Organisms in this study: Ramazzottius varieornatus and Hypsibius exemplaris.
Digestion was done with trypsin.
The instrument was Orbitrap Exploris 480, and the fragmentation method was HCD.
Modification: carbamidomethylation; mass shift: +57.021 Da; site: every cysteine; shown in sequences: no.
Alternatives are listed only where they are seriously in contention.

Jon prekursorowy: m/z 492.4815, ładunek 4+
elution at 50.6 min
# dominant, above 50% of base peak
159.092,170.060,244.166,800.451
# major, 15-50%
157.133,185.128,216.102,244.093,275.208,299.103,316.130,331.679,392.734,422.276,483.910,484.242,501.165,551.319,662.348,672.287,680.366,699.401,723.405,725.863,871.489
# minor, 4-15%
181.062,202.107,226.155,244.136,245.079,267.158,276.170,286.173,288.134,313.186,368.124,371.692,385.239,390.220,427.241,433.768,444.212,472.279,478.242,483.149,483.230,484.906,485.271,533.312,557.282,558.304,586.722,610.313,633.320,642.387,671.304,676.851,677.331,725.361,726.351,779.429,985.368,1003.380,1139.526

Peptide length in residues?
The peptide has 16 residues.

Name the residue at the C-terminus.
It is lysine (K).

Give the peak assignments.
  275.208 y2 +KK
  422.276 y3 +F
  551.319 y4 +E
  680.366 y5 +E
  779.429 y6 +V
  390.220 y6++
  633.320 y10++
  725.361 y12++ +PS
  483.910 y12+++
  316.130 b2 +WE
  533.312 y4-H2O
  267.158 y4-H2O++
  662.348 y5-H2O
  331.679 y5-H2O++
  288.134 a2
  313.186 PSK internal
  671.304 PSKDEN internal
  159.092 immonium W
  484.242 y12+++ isotope
  725.863 y12++ isotope

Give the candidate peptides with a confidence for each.
WESDPSKDENVEEFKK - very high, 99%

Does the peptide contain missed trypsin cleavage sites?
Yes, 2: after K7 and K15.

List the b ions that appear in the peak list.
b2.

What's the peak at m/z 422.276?
m/z 422.276 corresponds to y3, i.e. the last 3 residues (FKK), charge 1+.

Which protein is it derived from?
Secretory-abundant heat soluble protein 2 (SAHS2, J7MAN2, Ramazzottius varieornatus), residues 40 to 55.